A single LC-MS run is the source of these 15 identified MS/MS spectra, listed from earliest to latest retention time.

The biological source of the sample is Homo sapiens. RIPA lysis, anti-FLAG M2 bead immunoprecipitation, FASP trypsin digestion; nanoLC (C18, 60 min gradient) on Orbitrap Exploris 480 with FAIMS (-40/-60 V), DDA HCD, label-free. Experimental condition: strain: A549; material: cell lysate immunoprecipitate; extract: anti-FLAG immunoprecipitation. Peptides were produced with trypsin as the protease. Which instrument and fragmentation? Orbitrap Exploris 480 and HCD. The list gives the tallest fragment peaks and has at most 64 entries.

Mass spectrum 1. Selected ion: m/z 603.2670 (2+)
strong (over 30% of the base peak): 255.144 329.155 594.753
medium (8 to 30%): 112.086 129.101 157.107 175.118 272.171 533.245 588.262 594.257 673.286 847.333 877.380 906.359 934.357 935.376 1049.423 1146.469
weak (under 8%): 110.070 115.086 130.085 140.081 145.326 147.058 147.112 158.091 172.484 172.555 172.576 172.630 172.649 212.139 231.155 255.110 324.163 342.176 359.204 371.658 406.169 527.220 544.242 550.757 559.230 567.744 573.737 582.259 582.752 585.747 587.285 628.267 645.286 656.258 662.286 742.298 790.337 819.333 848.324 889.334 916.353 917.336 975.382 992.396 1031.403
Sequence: RGDSQEC[+71.0371]SPR (confidence 0.90)
Peak assignments:
  112.086 imm. R-17
  157.107 y1-18
  158.091 y1-17
  175.118 y1
  255.144 y2-17
  272.171 y2
  329.155 b3
  342.176 y3-17
  359.204 y3
  527.220 b5-17
  533.245 y4
  544.242 b5
  594.257 p-18^2
  594.753 p-17^2
  645.286 a6
  656.258 b6-17
  662.286 y5
  673.286 b6
  790.337 y6
  819.333 a7
  847.333 b7
  877.380 y7
  916.353 b8-18
  917.336 b8-17
  934.357 b8
  975.382 y8-17
  992.396 y8
  1031.403 b9
  1049.423 y9

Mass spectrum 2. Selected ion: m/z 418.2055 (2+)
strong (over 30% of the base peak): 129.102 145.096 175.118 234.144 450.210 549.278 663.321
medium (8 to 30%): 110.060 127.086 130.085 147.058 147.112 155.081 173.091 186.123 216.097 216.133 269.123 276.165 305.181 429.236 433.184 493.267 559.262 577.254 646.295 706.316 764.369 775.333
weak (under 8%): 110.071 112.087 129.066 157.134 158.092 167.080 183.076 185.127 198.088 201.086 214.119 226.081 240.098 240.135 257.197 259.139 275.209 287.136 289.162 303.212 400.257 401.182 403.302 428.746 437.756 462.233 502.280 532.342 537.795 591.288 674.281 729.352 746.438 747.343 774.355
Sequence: ATNVC[+71.0371]TR (confidence 0.90)
Peak assignments:
  112.087 imm. R-17
  145.096 a2
  155.081 b2-18
  158.092 y1-17
  173.091 b2
  175.118 y1
  186.123 int(NV-28)
  198.088 int(TN-18)
  214.119 int(NV)
  216.097 int(TN)
  259.139 a3
  269.123 b3-18
  276.165 y2
  287.136 b3
  433.184 y3-17
  450.210 y3
  549.278 y4
  646.295 y5-17
  663.321 y5
  747.343 y6-17
  764.369 y6

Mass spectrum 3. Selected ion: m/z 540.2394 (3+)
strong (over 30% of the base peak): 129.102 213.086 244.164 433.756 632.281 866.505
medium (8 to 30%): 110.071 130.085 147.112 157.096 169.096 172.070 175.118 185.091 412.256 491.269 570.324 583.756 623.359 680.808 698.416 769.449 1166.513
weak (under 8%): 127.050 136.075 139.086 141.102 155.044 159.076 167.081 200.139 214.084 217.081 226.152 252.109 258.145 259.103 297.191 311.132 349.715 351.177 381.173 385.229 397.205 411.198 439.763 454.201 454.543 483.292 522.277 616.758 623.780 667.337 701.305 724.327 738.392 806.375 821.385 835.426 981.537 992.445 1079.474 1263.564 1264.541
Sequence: GNSPPSSGEAC[+71.0371]REEK (confidence 0.90)
Peak assignments:
  129.102 y1-18
  130.085 y1-17
  147.112 y1
  155.044 b2-17
  172.070 b2
  258.145 y2-18
  259.103 b3
  583.756 y10^2
  623.780 y11-17^2
  632.281 y11^2
  680.808 y12^2
  724.327 y13^2
  806.375 y6
  992.445 y8
  1079.474 y9
  1166.513 y10
  1263.564 y11

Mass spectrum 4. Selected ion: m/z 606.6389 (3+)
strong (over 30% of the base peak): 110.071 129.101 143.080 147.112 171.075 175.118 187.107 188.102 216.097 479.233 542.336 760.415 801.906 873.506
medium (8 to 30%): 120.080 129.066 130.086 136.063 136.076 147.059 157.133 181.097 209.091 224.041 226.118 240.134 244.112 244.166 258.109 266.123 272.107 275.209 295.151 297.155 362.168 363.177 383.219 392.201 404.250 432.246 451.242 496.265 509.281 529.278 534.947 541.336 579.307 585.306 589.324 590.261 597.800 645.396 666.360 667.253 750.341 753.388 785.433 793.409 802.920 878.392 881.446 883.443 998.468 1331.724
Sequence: NTPC[+71.0371]SENKLDIQEKK (confidence 0.90)
Peak assignments:
  129.101 y1-18
  130.086 y1-17
  147.112 y1
  188.102 a2
  216.097 b2
  275.209 y2
  404.250 y3
  534.947 y13^3
  645.396 y5
  666.360 y11^2
  753.388 y12^2
  760.415 y6
  793.409 y13-17^2
  801.906 y13^2
  873.506 y7
  1331.724 y11

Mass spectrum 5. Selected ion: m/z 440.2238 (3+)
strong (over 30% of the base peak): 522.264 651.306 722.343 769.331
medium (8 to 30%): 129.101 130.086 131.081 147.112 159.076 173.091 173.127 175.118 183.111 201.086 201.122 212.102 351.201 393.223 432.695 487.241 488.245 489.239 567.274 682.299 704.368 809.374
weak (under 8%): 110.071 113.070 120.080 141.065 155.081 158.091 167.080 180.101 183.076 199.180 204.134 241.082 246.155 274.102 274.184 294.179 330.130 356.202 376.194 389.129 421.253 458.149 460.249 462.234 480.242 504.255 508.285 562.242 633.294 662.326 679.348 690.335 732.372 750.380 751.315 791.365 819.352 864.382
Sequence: EVILC[+71.0371]KDQDGK (confidence 0.90)
Peak assignments:
  129.101 y1-18
  130.086 y1-17
  147.112 y1
  201.122 a2
  204.134 y2
  432.695 y7^2
  489.239 y8^2
  562.242 y5
  690.335 y6
  864.382 y7

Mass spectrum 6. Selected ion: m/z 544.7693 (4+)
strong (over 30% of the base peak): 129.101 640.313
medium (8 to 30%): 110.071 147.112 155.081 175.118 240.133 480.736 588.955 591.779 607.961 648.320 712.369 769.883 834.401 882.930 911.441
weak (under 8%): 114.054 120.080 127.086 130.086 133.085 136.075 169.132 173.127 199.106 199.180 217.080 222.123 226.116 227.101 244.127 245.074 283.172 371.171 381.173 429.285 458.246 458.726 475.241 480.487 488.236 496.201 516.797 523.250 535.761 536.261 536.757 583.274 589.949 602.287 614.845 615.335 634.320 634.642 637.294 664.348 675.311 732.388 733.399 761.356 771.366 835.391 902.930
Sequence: EKPGPEDKLHEQC[+71.0371]RPWR (confidence 0.90)
Peak assignments:
  110.071 imm. H
  127.086 int(PG-28)
  155.081 int(PG)
  175.118 y1
  199.106 int(PE-28)
  217.080 int(ED-28)
  227.101 int(PE)
  240.133 b2-18
  244.127 int(DK)
  245.074 int(ED)
  381.173 int(PGPE)
  458.246 y3
  458.726 y6^2
  480.487 y15^4
  480.736 y15^4+i
  496.201 int(PGPED)
  523.250 y7^2
  588.955 y13^3
  591.779 y8^2
  607.961 y14^3
  640.313 y15^3
  648.320 y9^2
  712.369 y10^2
  769.883 y11^2
  771.366 y5-17
  834.401 y12^2
  882.930 y13^2
  902.930 y14-17^2
  911.441 y14^2

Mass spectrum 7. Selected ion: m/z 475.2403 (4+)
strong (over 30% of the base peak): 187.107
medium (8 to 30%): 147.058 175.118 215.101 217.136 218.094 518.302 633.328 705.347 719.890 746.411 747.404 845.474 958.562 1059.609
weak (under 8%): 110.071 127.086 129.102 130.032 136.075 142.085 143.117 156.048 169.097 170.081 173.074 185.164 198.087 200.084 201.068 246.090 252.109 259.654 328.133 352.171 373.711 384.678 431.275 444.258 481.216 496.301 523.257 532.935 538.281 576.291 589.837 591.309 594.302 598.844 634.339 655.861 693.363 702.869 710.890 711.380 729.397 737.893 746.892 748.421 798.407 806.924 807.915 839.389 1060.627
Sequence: DVAC[+71.0371]GANHTLVLDSQKR (confidence 0.90)
Peak assignments:
  110.071 imm. H
  175.118 y1
  187.107 a2
  215.101 b2
  218.094 int(AC[+71.0371]-28)
  246.090 int(AC[+71.0371])
  252.109 int(NH)
  259.654 y4^2
  373.711 y6^2
  431.275 y3
  518.302 y4
  538.281 y14^3
  589.837 y10-18^2
  598.844 y10^2
  633.328 y5
  655.861 y11^2
  710.890 y13-18^2
  711.380 y13-17^2
  719.890 y13^2
  729.397 y6-17
  746.411 y6
  798.407 y14-17^2
  806.924 y14^2
  845.474 y7
  958.562 y8
  1059.609 y9

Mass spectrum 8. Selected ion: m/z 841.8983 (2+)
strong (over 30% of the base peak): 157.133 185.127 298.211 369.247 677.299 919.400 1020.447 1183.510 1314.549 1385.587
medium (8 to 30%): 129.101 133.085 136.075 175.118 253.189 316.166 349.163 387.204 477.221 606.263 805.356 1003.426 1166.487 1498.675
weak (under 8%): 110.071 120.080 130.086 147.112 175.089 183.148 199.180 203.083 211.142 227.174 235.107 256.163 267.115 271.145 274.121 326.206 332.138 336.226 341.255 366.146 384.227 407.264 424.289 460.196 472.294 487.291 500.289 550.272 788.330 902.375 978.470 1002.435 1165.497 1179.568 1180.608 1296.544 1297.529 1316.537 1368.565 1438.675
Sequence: ALLAMYTNQAEQC[+71.0371]R (confidence 0.90)
Peak assignments:
  136.075 imm. Y
  157.133 a2
  175.089 int(AM-28)
  175.118 y1
  185.127 b2
  199.180 int(LL-28)
  203.083 int(AM)
  227.174 int(LL)
  298.211 b3
  316.166 int(LAM)
  332.138 y2-17
  341.255 a4
  349.163 y2
  366.146 int(AMY)
  369.247 b4
  460.196 y3-17
  472.294 a5
  477.221 y3
  500.289 b5
  606.263 y4
  677.299 y5
  788.330 y6-17
  805.356 y6
  902.375 y7-17
  919.400 y7
  1002.435 y8-18
  1003.426 y8-17
  1020.447 y8
  1165.497 y9-18
  1166.487 y9-17
  1183.510 y9
  1296.544 y10-18
  1297.529 y10-17
  1314.549 y10
  1368.565 y11-17
  1385.587 y11
  1498.675 y12

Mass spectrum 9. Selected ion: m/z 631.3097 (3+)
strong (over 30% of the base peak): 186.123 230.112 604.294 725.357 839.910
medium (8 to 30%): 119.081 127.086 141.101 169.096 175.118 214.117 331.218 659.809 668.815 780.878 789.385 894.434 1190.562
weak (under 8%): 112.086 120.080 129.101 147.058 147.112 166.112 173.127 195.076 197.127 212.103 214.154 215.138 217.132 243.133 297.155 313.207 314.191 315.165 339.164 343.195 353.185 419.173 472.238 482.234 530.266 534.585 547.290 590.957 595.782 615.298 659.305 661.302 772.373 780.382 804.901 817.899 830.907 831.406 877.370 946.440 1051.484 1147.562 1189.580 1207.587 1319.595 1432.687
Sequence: NVTQIEPFC[+71.0371]LETDRR (confidence 0.90)
Peak assignments:
  112.086 imm. R-17
  120.080 imm. F
  166.112 y2^2
  175.118 y1
  186.123 a2
  212.103 int(TQ-18)
  214.117 b2
  215.138 int(IE-28)
  230.112 int(TQ)
  243.133 int(IE)
  297.155 b3-18
  313.207 y2-18
  314.191 y2-17
  315.165 b3
  331.218 y2
  343.195 int(TQI)
  419.173 int(PFC[+71.0371])
  472.238 int(TQIE)
  482.234 y7^2
  530.266 y4-17
  547.290 y4
  595.782 y9-17^2
  604.294 y9^2
  659.305 y5-17
  659.809 y10-18^2
  661.302 int(PFC[+71.0371]LE)
  668.815 y10^2
  725.357 y11^2
  780.382 y12-18^2
  780.878 y12-17^2
  789.385 y12^2
  830.907 y13-18^2
  831.406 y13-18^2+i
  839.910 y13^2
  946.440 y7-17
  1189.580 y9-18
  1190.562 y9-17
  1207.587 y9
  1319.595 y10-17
  1432.687 y11-17

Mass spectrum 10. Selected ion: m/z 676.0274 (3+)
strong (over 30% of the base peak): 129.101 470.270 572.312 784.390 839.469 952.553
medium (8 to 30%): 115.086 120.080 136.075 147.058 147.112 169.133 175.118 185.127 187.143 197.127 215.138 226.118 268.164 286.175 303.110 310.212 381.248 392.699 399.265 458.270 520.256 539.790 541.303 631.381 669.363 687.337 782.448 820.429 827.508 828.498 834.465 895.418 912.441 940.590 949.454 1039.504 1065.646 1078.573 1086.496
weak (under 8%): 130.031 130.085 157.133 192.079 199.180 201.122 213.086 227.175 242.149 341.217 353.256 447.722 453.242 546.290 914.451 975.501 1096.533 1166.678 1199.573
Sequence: LKELFPVLC[+71.0371]QPDNPSVR (confidence 0.90)
Peak assignments:
  120.080 imm. F
  175.118 y1
  310.212 int(PVL)
  392.699 y7^2
  447.722 y8-18^2
  458.270 y4
  572.312 y5
  631.381 b5
  687.337 y6
  784.390 y7
  827.508 b7
  895.418 y8-17
  912.441 y8
  940.590 b8
  1086.496 y9
  1199.573 y10
Further peaks fit a co-eluting peptide: LATLLGLQAPPTR [z=2] - b2 185.127, b3 286.175, y4 470.270, y5 541.303, y6 669.363, y7 782.448, y8 839.469, y9 952.553, y11 1166.678

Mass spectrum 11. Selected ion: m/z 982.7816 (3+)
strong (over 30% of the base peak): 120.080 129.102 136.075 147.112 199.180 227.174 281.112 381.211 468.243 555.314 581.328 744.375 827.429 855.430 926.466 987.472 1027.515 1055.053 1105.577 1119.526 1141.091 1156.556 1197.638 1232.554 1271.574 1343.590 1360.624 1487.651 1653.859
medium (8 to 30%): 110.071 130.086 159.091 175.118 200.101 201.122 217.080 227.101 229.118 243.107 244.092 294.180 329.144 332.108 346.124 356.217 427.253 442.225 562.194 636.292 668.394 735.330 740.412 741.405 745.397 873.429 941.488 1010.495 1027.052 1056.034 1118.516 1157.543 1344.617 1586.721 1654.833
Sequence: LLDRNQDATEDTDVQNMNEYLSSFK (confidence 0.99)
Peak assignments:
  120.080 imm. F
  129.102 y1-18
  130.086 y1-17
  136.075 imm. Y
  147.112 y1
  199.180 a2
  201.122 int(LS)
  217.080 int(DT)
  227.174 b2
  229.118 int(LD)
  243.107 int(NQ)
  244.092 int(QD)
  294.180 y2
  332.108 int(DTD)
  346.124 int(TED)
  381.211 y3
  468.243 y4
  581.328 y5
  636.292 b11^2
  735.330 b13-18^2
  740.412 b6
  827.429 a7
  855.430 b7
  873.429 y7
  926.466 b8
  987.472 y8
  1010.495 b9-17
  1027.515 b9
  1118.516 y9
  1119.526 y9+i
  1156.556 b10
  1232.554 y10
  1271.574 b11
  1343.590 y11-17
  1360.624 y11
  1487.651 b13
  1586.721 b14

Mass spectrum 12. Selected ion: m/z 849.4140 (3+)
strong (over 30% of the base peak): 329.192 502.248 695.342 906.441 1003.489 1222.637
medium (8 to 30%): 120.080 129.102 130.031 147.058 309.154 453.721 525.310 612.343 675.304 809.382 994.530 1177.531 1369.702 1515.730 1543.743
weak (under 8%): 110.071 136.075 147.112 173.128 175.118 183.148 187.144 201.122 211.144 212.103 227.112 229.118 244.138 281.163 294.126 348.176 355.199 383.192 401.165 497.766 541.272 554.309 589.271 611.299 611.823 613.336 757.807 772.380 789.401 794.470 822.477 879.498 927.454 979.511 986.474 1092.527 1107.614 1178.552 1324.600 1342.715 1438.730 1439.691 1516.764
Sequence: SRPALSPLGDIDFC[+71.0371]PPNPGPDGPR (confidence 0.90)
Peak assignments:
  120.080 imm. F
  173.128 int(LS-28)
  175.118 y1
  183.148 int(PL-28)
  201.122 int(LS)
  211.144 int(PL)
  212.103 int(PN)
  227.112 b2-17
  229.118 int(DI)
  244.138 b2
  309.154 int(PPN)
  329.192 y3
  348.176 y7^2
  355.199 b7^2
  383.192 int(PLGD)
  401.165 int(GDID)
  453.721 y9^2
  497.766 b10^2
  502.248 y10^2
  525.310 b5
  541.272 y5
  554.309 b11^2
  589.271 y11^2
  611.299 int(PLGDID)
  611.823 b12^2
  612.343 b6
  695.342 y7
  772.380 b14^2
  809.382 y8
  822.477 b8
  879.498 b9
  906.441 y9
  986.474 y10-17
  994.530 b10
  1003.489 y10
  1107.614 b11
  1177.531 y11
  1222.637 b12
  1324.600 y12
  1369.702 b13
  1543.743 b14

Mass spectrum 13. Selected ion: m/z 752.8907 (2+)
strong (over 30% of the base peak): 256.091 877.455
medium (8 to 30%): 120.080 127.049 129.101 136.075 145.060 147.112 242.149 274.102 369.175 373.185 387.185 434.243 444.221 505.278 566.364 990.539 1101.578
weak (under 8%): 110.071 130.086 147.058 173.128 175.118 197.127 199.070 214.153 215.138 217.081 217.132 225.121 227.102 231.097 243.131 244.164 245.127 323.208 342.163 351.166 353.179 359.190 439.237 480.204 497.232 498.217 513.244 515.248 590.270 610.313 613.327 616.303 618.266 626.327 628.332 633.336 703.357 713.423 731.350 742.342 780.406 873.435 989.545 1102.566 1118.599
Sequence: GSELQLPFQAC[+71.0371]LK (confidence 0.90)
Peak assignments:
  120.080 imm. F
  127.049 b2-18
  129.101 y1-18
  130.086 y1-17
  145.060 b2
  147.112 y1
  199.070 int(SE-18)
  214.153 int(LQ-28)
  215.138 int(EL-28)
  217.081 int(SE)
  217.132 int(PF-28)
  225.121 int(EL-18)
  242.149 int(LQ)
  243.131 int(EL)
  245.127 int(PF)
  256.091 b3-18
  274.102 b3
  359.190 a4
  369.175 b4-18
  373.185 int(PFQ)
  387.185 b4
  434.243 y3
  444.221 int(PFQA)
  497.232 b5-18
  498.217 b5-17
  505.278 y4
  515.248 b5
  610.313 b6-18
  618.266 int(PFQAC[+71.0371])
  628.332 b6
  633.336 y5
  731.350 int(PFQAC[+71.0371]L)
  780.406 y6
  877.455 y7
  990.539 y8
  1101.578 y9-17
  1118.599 y9

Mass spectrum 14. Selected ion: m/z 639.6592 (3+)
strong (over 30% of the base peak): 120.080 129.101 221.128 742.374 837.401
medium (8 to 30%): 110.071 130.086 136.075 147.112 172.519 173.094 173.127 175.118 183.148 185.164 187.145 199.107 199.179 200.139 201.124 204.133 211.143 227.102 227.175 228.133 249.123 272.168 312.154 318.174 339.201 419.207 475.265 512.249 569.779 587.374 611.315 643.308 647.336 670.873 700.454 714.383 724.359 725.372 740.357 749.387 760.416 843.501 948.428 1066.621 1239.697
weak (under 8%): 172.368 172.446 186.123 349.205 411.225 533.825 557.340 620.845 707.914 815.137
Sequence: SPFPDVVPLQPEVSSYR (confidence 0.90)
Peak assignments:
  120.080 imm. F
  136.075 imm. Y
  175.118 y1
  312.154 int(PDV)
  339.201 int(PLQ)
  411.225 int(PDVV)
  419.207 y7^2
  512.249 y4
  611.315 y5
  643.308 b6
  714.383 a7
  724.359 b7-18
  740.357 y6
  742.374 b7
  837.401 y7
  948.428 y8-17

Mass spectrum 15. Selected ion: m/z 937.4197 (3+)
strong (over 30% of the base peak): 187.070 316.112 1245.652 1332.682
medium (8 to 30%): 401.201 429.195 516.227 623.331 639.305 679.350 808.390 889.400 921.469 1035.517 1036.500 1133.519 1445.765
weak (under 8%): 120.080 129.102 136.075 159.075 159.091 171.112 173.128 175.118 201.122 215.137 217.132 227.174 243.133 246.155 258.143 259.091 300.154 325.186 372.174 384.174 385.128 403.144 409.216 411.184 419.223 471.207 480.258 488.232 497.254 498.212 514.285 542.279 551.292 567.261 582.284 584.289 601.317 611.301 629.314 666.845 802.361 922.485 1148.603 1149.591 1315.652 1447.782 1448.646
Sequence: IGWSLDSC[+71.0371]STQLGEEPFSYGYGGTGK (confidence 0.90)
Peak assignments:
  120.080 imm. F
  129.102 y1-18
  136.075 imm. Y
  159.091 imm. W
  171.112 b2
  419.223 y5
  567.261 y11^2
  582.284 y6
  639.305 y7
  802.361 y8
  889.400 y9
  1133.519 y11
Further peaks fit a co-eluting peptide: GEELLSPLNLEQAAYAR [z=2] - y1 175.118, b2 187.070, y2 246.155, b3 316.112, y3 409.216, b4 429.195, b5 542.279, y5 551.292, b6 629.314, y6 679.350, y7 808.390, y8 921.469, y9 1035.517, y10 1148.603, y11 1245.652, y12 1332.682, y13 1445.765